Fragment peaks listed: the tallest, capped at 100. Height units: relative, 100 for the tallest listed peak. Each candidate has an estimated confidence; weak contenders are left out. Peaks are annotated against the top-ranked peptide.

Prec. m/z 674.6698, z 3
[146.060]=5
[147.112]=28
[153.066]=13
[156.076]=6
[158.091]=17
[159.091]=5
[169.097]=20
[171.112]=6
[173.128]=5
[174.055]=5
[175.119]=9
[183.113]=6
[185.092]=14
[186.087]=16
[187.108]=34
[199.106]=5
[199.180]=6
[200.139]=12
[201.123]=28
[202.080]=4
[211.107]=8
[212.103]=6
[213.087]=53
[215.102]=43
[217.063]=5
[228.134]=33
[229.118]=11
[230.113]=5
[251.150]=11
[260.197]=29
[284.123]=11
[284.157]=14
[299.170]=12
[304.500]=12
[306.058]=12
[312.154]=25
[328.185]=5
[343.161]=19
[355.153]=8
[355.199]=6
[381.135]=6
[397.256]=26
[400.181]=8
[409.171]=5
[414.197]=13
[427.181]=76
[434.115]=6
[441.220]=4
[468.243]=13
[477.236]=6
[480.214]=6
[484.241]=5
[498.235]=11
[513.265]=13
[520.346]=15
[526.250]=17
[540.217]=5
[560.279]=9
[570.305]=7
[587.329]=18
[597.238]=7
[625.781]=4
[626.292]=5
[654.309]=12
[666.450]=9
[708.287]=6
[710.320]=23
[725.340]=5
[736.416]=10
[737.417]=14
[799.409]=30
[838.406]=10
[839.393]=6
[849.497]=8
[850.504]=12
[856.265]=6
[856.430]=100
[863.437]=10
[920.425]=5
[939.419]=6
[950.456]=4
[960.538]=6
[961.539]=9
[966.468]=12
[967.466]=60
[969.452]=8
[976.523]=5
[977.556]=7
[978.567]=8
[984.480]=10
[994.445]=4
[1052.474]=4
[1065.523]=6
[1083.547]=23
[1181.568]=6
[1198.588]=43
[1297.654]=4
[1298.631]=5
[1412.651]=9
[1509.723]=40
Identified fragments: {"147.112": "y1", "158.091": "NA-CO internal", "159.091": "imm(W)", "169.097": "AP internal", "185.092": "PD-CO internal", "186.087": "NA internal", "187.108": "a2", "200.139": "IN-CO internal", "201.123": "DI-CO internal", "213.087": "PD internal", "215.102": "b2", "228.134": "IN internal", "229.118": "DI internal", "251.150": "HL internal", "260.197": "y2", "284.123": "APD internal", "299.170": "INA internal", "312.154": "PDV internal", "328.185": "b3", "343.161": "DIN internal", "397.256": "y3", "400.181": "DVQG internal", "414.197": "DINA internal", "427.181": "PDVD internal", "484.241": "y8-NH3(2+)", "513.265": "b5", "526.250": "PDVDV internal", "540.217": "PDW[+3.9949]H internal", "570.305": "y4-NH3", "587.329": "y4", "654.309": "PDVDVQ internal", "725.340": "b7", "799.409": "y6", "838.406": "y7-H2O", "839.393": "y7-NH3", "856.430": "y7", "966.468": "y8-H2O", "967.466": "y8-NH3", "984.480": "y8", "1083.547": "y9", "1181.568": "y10-NH3", "1198.588": "y10", "1297.654": "y11", "1509.723": "y13"}
Rank 1: VDINAPDVDVQGPDW[+3.9949]HLK [high]
Modifications: oxidation to kynurenine on W15
Formula: C89H136N24O30
Calculated monoisotopic mass: 2020.9854 Da
Matched intensity: 69%
Cleavages seen: 13 of 17
Protein: Neuroblast differentiation-associated protein AHNAK (AHNAK, Q09666)
Protein's organism: Homo sapiens

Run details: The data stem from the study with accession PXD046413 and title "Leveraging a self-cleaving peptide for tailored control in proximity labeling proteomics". Source organism: Homo sapiens. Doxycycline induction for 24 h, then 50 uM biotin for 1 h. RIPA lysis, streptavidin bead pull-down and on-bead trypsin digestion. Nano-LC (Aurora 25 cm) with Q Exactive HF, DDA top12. Conditions of this sample: material: cells; extract: streptavidin pull-down of biotinylated proteins. The protein sample was treated with trypsin for digestion. Tandem mass spectra were obtained on Q Exactive HF. The peak lists were processed by MaxQuant, which moves fragments of known charge to their 1+ m/z.